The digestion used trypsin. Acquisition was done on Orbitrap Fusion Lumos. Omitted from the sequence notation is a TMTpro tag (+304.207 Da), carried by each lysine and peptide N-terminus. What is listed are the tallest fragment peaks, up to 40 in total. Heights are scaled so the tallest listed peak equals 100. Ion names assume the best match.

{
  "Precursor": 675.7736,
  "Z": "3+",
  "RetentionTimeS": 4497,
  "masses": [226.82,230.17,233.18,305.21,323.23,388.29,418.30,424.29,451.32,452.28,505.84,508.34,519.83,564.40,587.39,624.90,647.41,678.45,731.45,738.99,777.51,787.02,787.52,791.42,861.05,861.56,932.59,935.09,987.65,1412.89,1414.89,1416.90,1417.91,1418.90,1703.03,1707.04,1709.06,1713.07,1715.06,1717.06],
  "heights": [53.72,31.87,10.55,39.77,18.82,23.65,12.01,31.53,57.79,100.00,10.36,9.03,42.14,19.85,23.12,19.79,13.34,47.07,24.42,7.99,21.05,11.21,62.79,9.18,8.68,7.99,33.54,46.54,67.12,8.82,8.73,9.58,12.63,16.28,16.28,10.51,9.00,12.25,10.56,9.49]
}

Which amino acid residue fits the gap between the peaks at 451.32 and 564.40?
Between the peaks lies a gap of 113.08, matching leucine or isoleucine (L/I), for which the residue mass is 113.08.

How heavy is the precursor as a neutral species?
It is 2024.299 Da, since (m/z − 1.00728) × 3 gives that value.

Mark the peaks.
305.21 intact tag, 424.29 a1, 451.32 y1, 452.28 b1, 519.83 b4^2, 564.40 y2, 587.39 internal-PGK, 624.90 b6^2, 678.45 y3, 731.45 b8^2, 738.99 y8^2, 777.51 y4, 787.52 y9^2, 987.65 y6

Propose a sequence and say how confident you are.
FPGKPLVNLK (99%)

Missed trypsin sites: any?
No missed cleavages.

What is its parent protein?
3-deoxy-manno-octulosonate cytidylyltransferase (kdsB, Q6MPP1), residues 16 to 25.